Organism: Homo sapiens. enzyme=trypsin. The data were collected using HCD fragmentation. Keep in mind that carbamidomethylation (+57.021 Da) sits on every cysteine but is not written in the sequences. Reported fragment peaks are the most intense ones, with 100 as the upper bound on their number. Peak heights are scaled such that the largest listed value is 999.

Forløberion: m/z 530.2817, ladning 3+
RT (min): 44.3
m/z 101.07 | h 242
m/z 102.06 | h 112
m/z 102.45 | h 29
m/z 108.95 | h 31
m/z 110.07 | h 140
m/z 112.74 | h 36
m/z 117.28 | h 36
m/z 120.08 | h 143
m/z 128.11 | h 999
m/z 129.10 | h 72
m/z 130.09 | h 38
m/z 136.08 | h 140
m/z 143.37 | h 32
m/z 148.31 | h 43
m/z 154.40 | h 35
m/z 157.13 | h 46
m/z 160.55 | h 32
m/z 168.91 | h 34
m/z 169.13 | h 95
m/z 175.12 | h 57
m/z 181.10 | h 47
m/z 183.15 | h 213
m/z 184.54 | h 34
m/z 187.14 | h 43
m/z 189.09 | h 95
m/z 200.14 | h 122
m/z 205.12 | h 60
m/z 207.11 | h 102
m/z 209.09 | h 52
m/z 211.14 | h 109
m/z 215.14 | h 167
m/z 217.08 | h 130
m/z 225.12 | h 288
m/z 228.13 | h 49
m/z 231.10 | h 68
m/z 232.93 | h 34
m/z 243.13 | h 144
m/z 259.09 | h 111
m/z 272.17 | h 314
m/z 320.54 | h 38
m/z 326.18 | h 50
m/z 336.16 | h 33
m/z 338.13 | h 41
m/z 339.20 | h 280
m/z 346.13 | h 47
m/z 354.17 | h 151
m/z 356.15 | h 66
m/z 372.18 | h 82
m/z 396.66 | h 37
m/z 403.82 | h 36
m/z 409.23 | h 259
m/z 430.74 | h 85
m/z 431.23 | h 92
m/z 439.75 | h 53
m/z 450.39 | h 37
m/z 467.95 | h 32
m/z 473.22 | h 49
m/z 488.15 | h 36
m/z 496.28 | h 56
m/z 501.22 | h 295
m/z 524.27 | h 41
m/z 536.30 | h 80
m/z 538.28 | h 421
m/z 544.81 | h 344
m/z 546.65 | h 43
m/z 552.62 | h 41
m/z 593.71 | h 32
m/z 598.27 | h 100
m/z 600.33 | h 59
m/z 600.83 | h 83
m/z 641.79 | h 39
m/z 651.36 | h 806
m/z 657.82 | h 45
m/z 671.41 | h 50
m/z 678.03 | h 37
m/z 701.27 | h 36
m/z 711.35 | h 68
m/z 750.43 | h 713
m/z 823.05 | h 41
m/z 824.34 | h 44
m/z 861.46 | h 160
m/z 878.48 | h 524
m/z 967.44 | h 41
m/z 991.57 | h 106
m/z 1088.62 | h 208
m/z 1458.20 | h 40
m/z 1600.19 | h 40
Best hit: (+42.01)-LSEEPLQVLEHPR
Confidence: near certain, 99%
Formula: C70H113N19O23
Calculated mass: 1587.8257 Da
Explained intensity: 80%
Backbone bonds with an ion: 11 of 12
Source protein: Endoplasmic reticulum aminopeptidase 1 (ERAP1, Q9NZ08)
Residues: 115-127
Observed mass: 1587.823 Da
Residues the ladder does not order: L1-S2
Ion assignments:
  101.07 Imm-Q
  102.06 Imm-E
  110.07 Imm-H
  128.11 a1
  175.12 y1
  183.15 internal PL-28
  189.09 internal SE-28
  200.14 internal QV-28
  205.12 y3(2+)
  211.14 internal PL
  215.14 a2
  217.08 internal SE
  225.12 b2-18
  228.13 internal QV
  231.10 internal EE-28
  243.13 b2
  259.09 internal EE
  272.17 y2
  326.18 y5(2+)
  339.20 internal PLQ
  354.17 b3-18
  372.18 b3
  409.23 y3
  430.74 y7-18(2+)
  431.23 y7-17(2+)
  439.75 y7(2+)
  473.22 a4
  496.28 y8(2+)
  501.22 b4
  536.30 y9-17(2+)
  538.28 y4
  544.81 y9(2+)
  598.27 b5
  600.33 y10-18(2+)
  600.83 y10-18(2+) iso1
  651.36 y5
  711.35 b6
  750.43 y6
  861.46 y7-17
  878.48 y7
  991.57 y8
  1088.62 y9